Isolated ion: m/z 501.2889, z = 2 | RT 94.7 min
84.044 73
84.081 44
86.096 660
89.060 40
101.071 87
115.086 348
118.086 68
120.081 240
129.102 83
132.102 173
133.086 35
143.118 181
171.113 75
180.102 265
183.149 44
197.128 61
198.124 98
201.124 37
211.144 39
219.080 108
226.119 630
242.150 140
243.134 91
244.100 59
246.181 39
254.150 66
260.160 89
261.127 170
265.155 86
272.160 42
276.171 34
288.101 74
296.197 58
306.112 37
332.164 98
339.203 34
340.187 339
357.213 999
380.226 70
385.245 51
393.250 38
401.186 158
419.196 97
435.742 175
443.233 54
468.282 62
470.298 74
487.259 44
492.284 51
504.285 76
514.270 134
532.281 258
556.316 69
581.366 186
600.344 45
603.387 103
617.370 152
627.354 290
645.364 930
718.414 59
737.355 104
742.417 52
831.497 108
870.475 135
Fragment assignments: y1 +L at 132.102, y2 +Q at 260.160, y3 +P at 357.213, y4 +L at 470.298, b2 +LM[Oxidation] at 261.127, b3 +A at 332.164, b4 +S at 419.196, b5 +L at 532.281, b6 +L at 645.364, b7 +P at 742.417, b8 +Q at 870.475, y2-H2O at 242.150, y2-NH3 at 243.134, y3-H2O at 339.203, y3-NH3 at 340.187, b2-CH4SO at 197.128, b4-H2O at 401.186, b5-CH4SO at 468.282, b5-H2O at 514.270, b6-CH4SO at 581.366, b6-H2O at 627.354, a5 at 504.285, a6 at 617.370, precursor-H2O++ at 492.284, int. LP-CO at 183.149, int. PQ-CO at 198.124, int. SL at 201.124, int. LP at 211.144, int. M[Oxidation]A at 219.080, int. PQ at 226.119, int. ASL-H2O at 254.150, int. ASL at 272.160, int. M[Oxidation]AS-H2O at 288.101, int. M[Oxidation]AS at 306.112, int. ASLL at 385.245, Imm-Q-NH3 at 84.044, Imm-L/I at 86.096, Imm-Q at 101.071
Sequences that fit:
  LM[Oxidation]ASLLPQL	99%
Modifications: oxidation on M2
Chemical formula: C45H80N10O13S
Calculated mass: 1000.5627 Da
Precursor mass error: +0.5 ppm
Intensity explained: 73%
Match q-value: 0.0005
Protein match: Nck-associated protein 1-like (NCKAP1L, P55160)
Residues: 890-898
Organism: Homo sapiens
Measured neutral mass: 1000.563 Da
Residues whose order the peaks leave open: L1-M2

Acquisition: Material from Homo sapiens was analysed. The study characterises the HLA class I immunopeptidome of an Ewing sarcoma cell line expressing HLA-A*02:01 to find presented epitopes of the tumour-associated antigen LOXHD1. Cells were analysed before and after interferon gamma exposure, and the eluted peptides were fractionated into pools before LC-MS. Conditions of this sample: run type: fraction series; strain: SK-N-MC expressing HLA-A*02:01; material: cells; health: Ewing sarcoma; treatment: interferon gamma; dose: 100 IU/mL; time: 24 h; extract: HLA class I peptides (bb7.2 immunoprecipitation); fraction: 6. Undigested sample; no protease applied. Peptides were fragmented with HCD and the spectra were recorded on Orbitrap Fusion.